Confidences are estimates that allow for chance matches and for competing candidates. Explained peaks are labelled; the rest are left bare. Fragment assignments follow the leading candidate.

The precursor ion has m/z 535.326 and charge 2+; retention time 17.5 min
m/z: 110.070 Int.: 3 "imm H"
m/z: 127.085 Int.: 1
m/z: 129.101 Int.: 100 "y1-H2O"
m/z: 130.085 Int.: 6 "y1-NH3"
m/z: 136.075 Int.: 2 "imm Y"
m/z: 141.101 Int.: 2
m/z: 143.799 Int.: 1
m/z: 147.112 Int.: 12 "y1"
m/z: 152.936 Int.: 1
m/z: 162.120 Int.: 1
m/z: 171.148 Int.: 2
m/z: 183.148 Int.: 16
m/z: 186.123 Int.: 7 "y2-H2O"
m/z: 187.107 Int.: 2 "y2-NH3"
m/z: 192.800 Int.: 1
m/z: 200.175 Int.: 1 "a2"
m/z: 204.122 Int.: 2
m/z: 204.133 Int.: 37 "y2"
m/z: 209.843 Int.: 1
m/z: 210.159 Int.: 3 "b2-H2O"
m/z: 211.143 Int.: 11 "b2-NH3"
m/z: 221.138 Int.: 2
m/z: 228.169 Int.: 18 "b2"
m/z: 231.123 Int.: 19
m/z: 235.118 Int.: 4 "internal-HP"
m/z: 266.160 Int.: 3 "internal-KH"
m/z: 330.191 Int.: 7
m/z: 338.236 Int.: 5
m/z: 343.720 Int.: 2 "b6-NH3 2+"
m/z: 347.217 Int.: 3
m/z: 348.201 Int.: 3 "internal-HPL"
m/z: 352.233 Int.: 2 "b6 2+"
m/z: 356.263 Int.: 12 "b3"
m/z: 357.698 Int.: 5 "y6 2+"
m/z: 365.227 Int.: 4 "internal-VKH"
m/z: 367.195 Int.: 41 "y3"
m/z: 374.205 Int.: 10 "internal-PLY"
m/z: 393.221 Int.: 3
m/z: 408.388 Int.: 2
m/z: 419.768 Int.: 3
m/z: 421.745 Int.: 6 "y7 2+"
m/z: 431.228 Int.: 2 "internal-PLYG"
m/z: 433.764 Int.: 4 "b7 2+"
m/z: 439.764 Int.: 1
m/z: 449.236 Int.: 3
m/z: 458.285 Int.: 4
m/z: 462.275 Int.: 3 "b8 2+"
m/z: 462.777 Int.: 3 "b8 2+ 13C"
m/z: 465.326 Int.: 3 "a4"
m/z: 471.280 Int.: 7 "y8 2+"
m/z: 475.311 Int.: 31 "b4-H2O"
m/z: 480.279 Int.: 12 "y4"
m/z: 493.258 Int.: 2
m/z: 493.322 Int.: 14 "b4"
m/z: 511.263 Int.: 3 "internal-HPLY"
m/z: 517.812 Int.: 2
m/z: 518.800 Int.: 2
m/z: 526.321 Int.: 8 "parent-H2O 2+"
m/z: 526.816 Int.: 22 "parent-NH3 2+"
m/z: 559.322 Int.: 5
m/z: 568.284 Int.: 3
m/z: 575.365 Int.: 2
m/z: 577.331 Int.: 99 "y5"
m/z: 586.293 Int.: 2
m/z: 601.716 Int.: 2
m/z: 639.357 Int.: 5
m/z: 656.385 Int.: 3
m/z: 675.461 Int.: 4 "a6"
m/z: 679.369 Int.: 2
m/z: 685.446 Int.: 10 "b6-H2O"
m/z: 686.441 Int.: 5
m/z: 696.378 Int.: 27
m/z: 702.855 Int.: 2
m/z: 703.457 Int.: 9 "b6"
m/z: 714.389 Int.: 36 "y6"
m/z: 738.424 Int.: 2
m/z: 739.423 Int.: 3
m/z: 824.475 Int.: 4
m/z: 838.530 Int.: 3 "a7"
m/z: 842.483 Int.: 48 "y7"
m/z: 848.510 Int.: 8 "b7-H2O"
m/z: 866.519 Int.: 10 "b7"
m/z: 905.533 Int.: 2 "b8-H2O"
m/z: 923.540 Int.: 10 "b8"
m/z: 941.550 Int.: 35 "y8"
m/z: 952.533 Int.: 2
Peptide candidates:
1. KVKHPLYGK (0.99)
Chemical formula: C51H84N14O11 | Calculated monoisotopic mass: 1068.6444 Da | From protein: Small ribosomal subunit protein uS17 (rpsQ, A5FMZ1) | Residues: 31-39

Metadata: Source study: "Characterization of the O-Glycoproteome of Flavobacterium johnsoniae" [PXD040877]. The origin of the sample is Flavobacterium johnsoniae UW101. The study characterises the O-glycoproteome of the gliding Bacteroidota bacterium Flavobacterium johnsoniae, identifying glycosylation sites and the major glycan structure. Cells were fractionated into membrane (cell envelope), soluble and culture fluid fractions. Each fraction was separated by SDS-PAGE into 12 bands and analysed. The protein sample was treated with trypsin for digestion. Data acquired on Orbitrap Fusion Lumos.